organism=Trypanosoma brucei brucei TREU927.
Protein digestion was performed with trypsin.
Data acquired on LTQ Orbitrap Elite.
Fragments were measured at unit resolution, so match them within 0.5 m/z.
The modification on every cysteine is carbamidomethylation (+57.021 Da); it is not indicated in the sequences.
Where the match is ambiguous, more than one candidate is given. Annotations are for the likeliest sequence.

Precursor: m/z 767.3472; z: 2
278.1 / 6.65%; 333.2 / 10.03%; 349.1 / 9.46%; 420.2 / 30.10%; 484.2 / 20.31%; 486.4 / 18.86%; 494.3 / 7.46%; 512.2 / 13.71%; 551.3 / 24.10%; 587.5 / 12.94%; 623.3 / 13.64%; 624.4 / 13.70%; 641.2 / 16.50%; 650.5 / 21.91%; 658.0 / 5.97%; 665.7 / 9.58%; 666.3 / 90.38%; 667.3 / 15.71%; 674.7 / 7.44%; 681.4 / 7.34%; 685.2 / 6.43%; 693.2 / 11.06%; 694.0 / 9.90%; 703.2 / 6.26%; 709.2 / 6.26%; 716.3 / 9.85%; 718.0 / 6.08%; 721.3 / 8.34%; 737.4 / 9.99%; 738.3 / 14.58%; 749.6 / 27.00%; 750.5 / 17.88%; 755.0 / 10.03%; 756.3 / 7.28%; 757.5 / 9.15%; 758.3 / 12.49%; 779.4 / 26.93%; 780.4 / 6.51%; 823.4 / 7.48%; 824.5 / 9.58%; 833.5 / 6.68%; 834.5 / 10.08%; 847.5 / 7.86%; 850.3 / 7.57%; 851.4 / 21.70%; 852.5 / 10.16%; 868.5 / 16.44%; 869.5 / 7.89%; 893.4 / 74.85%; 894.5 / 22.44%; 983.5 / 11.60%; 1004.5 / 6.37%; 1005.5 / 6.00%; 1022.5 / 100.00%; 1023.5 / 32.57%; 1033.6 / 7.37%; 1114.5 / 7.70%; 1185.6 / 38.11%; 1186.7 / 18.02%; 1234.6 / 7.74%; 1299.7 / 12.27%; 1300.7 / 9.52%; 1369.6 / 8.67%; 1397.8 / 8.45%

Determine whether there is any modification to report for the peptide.
No, nothing to report.

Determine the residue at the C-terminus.
K, that is, lysine.

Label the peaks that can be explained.
y3 +SVK (333.2), y4 +S (420.2), y5 +M (551.3), y6 +D (666.3), y7 +I (779.4), y8 +N (893.4), y9 +E (1022.5), y10 +Y (1185.6), y11 +N (1299.7), y11++ (650.5), b3 +FSN (349.1), b4 +Y (512.2), b5 +E (641.2), b7 +NI (868.5), b8 +D (983.5), b9 +M (1114.5), y9-H2O (1004.5), b4-H2O (494.3), b5-H2O (623.3), b5-NH3 (624.4), b6-H2O (737.4), b6-NH3 (738.3), b7-H2O (850.3), b7-NH3 (851.4), a4 (484.2), b12-H2O or y12-NH3 (1369.6), parent-H2O++ (758.3), y6 M+1 (667.3), y7 M+1 (780.4), b7-NH3 M+1 (852.5), b7 M+1 (869.5), y8 M+1 (894.5), y9 M+1 (1023.5), y10 M+1 (1186.7), y11 M+1 (1300.7)

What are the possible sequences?
FSNYENIDMSSVK, high, 99%

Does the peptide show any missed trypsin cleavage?
No, none.

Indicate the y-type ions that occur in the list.
y3, y4, y5, y6, y7, y8, y9, y10 and y11.